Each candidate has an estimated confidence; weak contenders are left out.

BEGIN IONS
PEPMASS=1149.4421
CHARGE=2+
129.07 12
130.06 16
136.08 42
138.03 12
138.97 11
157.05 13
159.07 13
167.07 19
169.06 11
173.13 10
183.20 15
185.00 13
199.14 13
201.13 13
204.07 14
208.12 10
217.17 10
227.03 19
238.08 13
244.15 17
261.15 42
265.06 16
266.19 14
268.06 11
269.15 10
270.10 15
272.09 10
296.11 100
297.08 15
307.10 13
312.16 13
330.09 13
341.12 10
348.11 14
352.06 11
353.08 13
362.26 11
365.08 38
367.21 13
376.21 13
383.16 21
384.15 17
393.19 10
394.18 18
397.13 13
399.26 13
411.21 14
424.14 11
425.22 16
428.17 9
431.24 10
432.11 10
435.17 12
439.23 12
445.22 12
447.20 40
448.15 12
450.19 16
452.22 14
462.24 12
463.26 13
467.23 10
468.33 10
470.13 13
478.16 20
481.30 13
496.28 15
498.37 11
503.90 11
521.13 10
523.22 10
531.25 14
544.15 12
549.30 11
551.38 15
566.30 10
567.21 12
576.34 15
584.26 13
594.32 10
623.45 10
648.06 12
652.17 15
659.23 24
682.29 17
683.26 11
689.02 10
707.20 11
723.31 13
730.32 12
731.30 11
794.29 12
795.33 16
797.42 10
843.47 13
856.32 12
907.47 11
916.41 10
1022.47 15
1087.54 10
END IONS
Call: S[+79.9663]PESLSS[+79.9663]PAMEDLAM[+15.9949]EWGGK (prob. 0.75); or S[+79.9663]PESLS[+79.9663]SPAMEDLAM[+15.9949]EWGGK (prob. 0.20)
Protein: Microtubule-associated protein 1A (Map1a, Q9QYR6)
Species: Mus musculus
Observed mass: 2296.870 Da
Interpreted peaks for the first candidate:
129.07: y1-H2O
130.06: y1-NH3
159.07: Imm-W
167.07: b2-H3PO4
204.07: y2
244.15: y3-NH3
261.15: y3
265.06: b2
296.11: b3-H3PO4
383.16: b4-H3PO4
394.18: b3
447.20: y4
448.15: y4 13C
496.28: b5-H3PO4
576.34: y5 or y10 2+
594.32: b5
723.31: y6
794.29: y7
907.47: y8
1022.47: y9

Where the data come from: The sample originates from Mus musculus. The mass spectrometer used for acquisition was Orbitrap Fusion Lumos. The fragment scans are low resolution (about ±0.5 m/z).